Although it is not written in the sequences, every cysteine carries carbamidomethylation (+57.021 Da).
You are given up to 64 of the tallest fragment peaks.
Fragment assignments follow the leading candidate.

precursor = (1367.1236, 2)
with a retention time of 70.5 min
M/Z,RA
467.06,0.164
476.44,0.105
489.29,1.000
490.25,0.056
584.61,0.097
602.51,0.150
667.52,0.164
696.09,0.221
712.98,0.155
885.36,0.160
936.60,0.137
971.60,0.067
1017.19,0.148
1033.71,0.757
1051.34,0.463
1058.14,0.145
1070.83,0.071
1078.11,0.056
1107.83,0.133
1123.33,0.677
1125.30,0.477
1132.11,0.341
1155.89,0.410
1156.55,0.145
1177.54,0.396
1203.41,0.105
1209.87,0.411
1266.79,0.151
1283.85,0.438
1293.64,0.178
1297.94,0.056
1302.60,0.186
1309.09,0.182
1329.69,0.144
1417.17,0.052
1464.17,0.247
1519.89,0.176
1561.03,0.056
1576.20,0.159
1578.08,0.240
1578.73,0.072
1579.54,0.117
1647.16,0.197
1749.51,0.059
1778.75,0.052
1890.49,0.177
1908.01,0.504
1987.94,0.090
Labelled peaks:
mz,ion
489.29,y4
602.51,y5
971.60,y8
1155.89,y10
1578.08,y13
1778.75,y15
1908.01,y16
1125.30,y19++
1302.60,y23++
1156.55,b11
1578.73,b14
1123.33,b20++
667.52,a7
1293.64,b23++ or y23-H2O++
490.25,y4 iso1
Top candidate: EANGLPIMESNCFDPSKIQLPEDE (almost certain, 99%)
Molecular formula: C116H181N29O43S2
Matched intensity: 41%
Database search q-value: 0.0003
Protein match: NADH dehydrogenase [ubiquinone] 1 beta subcomplex subunit 11, mitochondrial (NDUFB11, Q9NX14)
Residues: 130-153
Taxon: Homo sapiens
Measured neutral mass: 2732.233 Da
Order taken from the database: A2-L5, P6-M8, S10-N11, C12-D14, P15-S16, K17-Q19, P21-E24

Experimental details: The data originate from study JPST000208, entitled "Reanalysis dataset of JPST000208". The sample is from Homo sapiens. Proteolytic enzyme: trypsin. Mass spectrometer: LTQ Orbitrap Velos. Fragment m/z values are accurate only to about 0.5.